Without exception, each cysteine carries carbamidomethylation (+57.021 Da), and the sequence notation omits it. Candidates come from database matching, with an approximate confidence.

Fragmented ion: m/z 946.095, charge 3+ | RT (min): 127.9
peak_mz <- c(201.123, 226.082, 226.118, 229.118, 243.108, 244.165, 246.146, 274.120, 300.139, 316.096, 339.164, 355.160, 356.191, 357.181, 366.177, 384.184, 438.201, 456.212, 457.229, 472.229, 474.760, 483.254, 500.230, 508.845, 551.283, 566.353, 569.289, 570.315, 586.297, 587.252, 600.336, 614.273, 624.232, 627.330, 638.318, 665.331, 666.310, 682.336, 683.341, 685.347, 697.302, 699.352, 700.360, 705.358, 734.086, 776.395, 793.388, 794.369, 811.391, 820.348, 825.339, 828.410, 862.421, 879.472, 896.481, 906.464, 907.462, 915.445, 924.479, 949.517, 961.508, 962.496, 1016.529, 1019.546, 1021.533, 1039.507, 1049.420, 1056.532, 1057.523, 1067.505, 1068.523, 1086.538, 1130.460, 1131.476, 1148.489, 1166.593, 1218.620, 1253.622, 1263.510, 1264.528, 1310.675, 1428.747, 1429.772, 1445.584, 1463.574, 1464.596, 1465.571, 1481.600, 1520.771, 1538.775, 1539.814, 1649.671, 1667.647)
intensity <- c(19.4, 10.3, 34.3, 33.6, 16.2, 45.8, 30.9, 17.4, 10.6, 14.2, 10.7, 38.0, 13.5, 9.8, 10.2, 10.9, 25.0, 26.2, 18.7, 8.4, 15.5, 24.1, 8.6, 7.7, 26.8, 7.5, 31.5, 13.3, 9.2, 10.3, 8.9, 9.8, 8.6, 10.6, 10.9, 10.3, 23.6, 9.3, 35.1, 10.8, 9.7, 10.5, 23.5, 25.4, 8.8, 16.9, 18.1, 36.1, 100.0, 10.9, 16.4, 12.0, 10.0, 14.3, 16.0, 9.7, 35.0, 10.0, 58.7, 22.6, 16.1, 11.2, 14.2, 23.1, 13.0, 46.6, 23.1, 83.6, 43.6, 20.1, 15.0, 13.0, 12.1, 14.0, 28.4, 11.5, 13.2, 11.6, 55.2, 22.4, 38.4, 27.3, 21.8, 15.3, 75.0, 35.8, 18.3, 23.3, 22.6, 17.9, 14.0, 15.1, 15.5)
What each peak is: 246.15 = y2 | 1056.53 = y9 | 229.12 = b2 | 820.35 = b8 | 1049.42 = b10 | 1148.49 = b11 | 1263.51 = b12 | 1481.60 = b14 | 1667.65 = b15 | 356.19 = y3-H2O | 357.18 = y3-NH3 | 685.35 = y6-NH3 | 1039.51 = y9-NH3 | 587.25 = b6-H2O | 1130.46 = b11-H2O | 1131.48 = b11-NH3 | 1463.57 = b14-H2O | 1649.67 = b15-H2O | 201.12 = a2 | 355.16 = internal-PQE | 456.21 = internal-PQET | 569.29 = internal-PQETL
Proposed peptides:
- VEMGTSSQNDVDMSWIPQETLNQIN - probable, 90%
Intensity explained: 31%; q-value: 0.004; Organism: Cricetulus griseus; Order not shown by the fragments: V1-E2, M3-Q8, N9-D10, M13-S14, P17-Q23, I24-N25

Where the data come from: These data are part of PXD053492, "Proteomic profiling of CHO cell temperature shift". Material from Cricetulus griseus was analysed. Sample details: strain: CHO-K1 (monoclonal antibody producing); material: cells; medium: SFM-II; treatment: temperature shift to 31 °C. The protease used was trypsin. The measurements used Orbitrap Eclipse as the mass spectrometer and HCD for fragmentation.